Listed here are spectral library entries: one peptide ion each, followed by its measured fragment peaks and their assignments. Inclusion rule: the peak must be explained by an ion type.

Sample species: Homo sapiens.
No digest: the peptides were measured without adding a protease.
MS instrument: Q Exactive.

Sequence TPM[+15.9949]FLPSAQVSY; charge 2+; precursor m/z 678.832
```text
(120.079 | 782) <immonium F>,
(136.076 | 780) <immonium Y>,
(181.098 | 136) <b2-H2O>,
(182.081 | 664) <y1>,
(269.113 | 724) <y2>,
(384.186 | 248) <int PSAQ>,
(408.192 | 154) <int M[+15.9949]FL>,
(483.254 | 128) <int PSAQV>,
(493.213 | 284) <b4>,
(505.247 | 237) <int PM[+15.9949]FL>,
(542.293 | 152) <b5-CH4SO>,
(570.290 | 117) <int PSAQVS>,
(578.296 | 310) <a5>,
(588.290 | 247) <b5-H2O>,
(606.297 | 782) <b5>,
(751.359 | 123) <y7>,
(772.372 | 356) <b7-H2O>,
(790.373 | 353) <b7>,
(843.406 | 192) <b8-H2O>,
(861.416 | 331) <b8>,
(989.471 | 999) <b9>
```
Conf.: high, 98%

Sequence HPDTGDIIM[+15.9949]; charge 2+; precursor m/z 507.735
```text
(166.053 | 999) <y1>,
(215.139 | 52) <y2-CH4SO>,
(235.119 | 269) <b2>,
(279.137 | 230) <y2>,
(332.135 | 105) <b3-H2O>,
(350.145 | 20) <b3>,
(475.734 | 17) <parent-CH4SO++>,
(486.183 | 178) <int PDTGD>,
(599.269 | 124) <int PDTGDI>,
(605.231 | 387) <b6-H2O>,
(623.242 | 492) <b6>,
(708.330 | 264) <a7>,
(718.315 | 297) <b7-H2O>,
(736.325 | 721) <b7>,
(821.413 | 176) <a8>,
(831.397 | 199) <b8-H2O>,
(849.412 | 298) <b8>
```
Conf.: high, 99%

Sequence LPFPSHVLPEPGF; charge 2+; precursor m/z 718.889
```text
(127.087 | 21) <int PG-CO>,
(155.082 | 181) <int PG>,
(166.086 | 92) <y1>,
(183.149 | 50) <a2>,
(199.108 | 21) <int PE-CO>,
(211.145 | 72) <b2>,
(217.134 | 50) <int PF-CO>,
(223.107 | 71) <y2>,
(227.103 | 46) <int PE>,
(245.128 | 27) <int PF>,
(320.161 | 999) <y3>,
(324.156 | 70) <int PEP>,
(340.186 | 24) <b6++>,
(358.215 | 29) <b3>,
(389.716 | 25) <b7++>,
(421.220 | 84) <int PSHV>,
(446.258 | 29) <b8++>,
(528.248 | 40) <y5-H2O>,
(534.304 | 158) <int PSHVL>,
(546.255 | 73) <y5>,
(566.274 | 35) <int PFPSH>,
(651.358 | 28) <a6>,
(659.341 | 24) <y6>,
(665.342 | 91) <int PFPSHV>,
(679.358 | 69) <b6>,
(778.425 | 443) <b7>,
(863.521 | 97) <a8>,
(873.494 | 37) <b8-H2O>,
(891.510 | 465) <b8>,
(1079.554 | 66) <y10>,
(1089.609 | 140) <a10>,
(1099.586 | 32) <b10-H2O>,
(1117.606 | 830) <b10>,
(1271.670 | 30) <b12>
```
Conf.: high, 98%